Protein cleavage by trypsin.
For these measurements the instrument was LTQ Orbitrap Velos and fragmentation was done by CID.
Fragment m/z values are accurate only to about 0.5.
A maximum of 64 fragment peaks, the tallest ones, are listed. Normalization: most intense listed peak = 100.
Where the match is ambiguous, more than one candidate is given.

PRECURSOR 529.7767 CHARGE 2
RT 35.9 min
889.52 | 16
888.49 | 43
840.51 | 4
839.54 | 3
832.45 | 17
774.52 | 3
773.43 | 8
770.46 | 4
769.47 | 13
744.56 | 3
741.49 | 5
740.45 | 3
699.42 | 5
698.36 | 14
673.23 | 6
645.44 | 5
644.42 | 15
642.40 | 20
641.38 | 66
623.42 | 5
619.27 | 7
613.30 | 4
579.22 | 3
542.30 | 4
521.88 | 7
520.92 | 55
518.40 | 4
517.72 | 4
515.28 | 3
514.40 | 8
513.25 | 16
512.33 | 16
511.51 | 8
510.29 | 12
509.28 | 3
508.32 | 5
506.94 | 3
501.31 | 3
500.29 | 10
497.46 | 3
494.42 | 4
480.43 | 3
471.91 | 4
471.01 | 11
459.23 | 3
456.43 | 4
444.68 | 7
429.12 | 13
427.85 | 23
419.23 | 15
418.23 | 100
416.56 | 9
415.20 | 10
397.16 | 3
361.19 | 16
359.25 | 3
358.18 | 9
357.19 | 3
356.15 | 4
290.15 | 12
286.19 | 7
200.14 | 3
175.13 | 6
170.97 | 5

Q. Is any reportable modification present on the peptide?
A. Modifications to report: none.

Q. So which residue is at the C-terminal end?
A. The residue is arginine (R).

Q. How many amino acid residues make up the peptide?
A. 10 amino acid residues.

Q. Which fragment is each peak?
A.
418.23	y4
641.38	b6
520.92	prec-H2O^2+
888.49	y8
642.40	b6 M+1
513.25	y5-H2O
361.19	y3
889.52	y8 M+1
419.23	y4 M+1
644.42	y6
698.36	b7
769.47	b8
290.15	y2
510.29	b5-H2O
415.20	b4
500.29	a5
773.43	y7
514.40	y5-H2O M+1
286.19	b3
175.13	y1
623.42	b6-H2O
699.42	b7 M+1
645.44	y6 M+1
770.46	b8 M+1
774.52	y7 M+1
397.16	b4-H2O

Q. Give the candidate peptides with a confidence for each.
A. AVDELIGADR, 0.99